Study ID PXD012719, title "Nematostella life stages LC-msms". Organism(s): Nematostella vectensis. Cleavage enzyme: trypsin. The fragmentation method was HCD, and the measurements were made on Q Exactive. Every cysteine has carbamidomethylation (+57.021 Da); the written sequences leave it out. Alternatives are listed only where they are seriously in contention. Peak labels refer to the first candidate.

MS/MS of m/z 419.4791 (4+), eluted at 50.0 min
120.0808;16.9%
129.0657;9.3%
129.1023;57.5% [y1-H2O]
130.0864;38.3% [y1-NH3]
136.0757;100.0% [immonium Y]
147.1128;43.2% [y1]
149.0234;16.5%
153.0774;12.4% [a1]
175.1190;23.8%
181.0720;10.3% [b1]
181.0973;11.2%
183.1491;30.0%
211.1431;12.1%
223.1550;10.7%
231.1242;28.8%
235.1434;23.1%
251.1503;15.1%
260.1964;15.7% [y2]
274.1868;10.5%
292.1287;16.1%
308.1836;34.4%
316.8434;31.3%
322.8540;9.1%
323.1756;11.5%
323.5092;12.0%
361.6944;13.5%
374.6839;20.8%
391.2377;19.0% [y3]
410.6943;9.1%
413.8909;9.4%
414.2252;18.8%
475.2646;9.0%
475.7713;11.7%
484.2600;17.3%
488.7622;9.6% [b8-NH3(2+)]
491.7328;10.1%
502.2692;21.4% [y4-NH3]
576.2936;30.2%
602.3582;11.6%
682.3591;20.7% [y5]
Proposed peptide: (carb)-HLSHKHPLYQMLK
ID confidence: 35%
Not ruled out: none
Neutral mass: 1673.887 Da